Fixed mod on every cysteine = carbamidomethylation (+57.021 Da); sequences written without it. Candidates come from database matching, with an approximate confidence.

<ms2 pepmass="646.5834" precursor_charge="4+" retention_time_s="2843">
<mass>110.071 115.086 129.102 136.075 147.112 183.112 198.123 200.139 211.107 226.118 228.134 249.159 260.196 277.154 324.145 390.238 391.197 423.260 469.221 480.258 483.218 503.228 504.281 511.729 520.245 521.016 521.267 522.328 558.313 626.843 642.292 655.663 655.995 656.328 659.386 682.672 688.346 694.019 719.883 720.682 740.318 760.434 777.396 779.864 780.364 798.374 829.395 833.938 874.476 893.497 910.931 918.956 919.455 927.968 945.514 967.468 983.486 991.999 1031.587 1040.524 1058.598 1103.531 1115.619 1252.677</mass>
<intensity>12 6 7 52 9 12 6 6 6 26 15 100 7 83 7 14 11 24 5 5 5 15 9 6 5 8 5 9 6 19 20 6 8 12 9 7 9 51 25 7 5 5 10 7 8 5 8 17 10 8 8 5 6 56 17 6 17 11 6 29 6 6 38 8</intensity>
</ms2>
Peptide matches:
* IYLNPQGMLDWHGLASQHVYLK, probability 99%
Modifications: none | Formula: C120H179N31O31S | Mass error: -2.3 ppm | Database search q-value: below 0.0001 | Precursor neutral mass: 2582.304 Da | Stretches of unproven order: I1-Y2, G7-M8, S16-Q17
Annotation:
110.071: immonium H
129.102: y1-H2O
136.075: immonium Y
147.112: y1
198.123: int(PQ-CO)
200.139: int(LN-CO)
226.118: int(PQ)
228.134: int(LN)
249.159: a2
260.196: y2
277.154: b2
324.145: int(WH)
390.238: b3
391.197: int(YLN)
423.260: y3
480.258: y12+++
504.281: b4
522.328: y4
558.313: y10++
626.843: y11++
642.292: int(PQGMLD)
659.386: y5
694.019: y18+++
719.883: y12++
777.396: y13++
833.938: y14++
874.476: y7
918.956: y16-H2O++
919.455: y16-NH3++
927.968: y16++
945.514: y8
983.486: y17-NH3++
991.999: y17++
1040.524: y18++
1058.598: y9
1115.619: y10
1252.677: y11

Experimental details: The sample was taken from Prevotella intermedia ATCC 25611 = DSM 20706. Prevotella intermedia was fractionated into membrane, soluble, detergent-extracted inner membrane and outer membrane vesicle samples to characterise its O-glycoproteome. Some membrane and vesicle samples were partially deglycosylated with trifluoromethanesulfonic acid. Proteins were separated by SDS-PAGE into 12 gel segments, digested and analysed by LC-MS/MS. Sample details: strain: ATCC 25611. Enzyme: trypsin. Acquired on Orbitrap Fusion Lumos.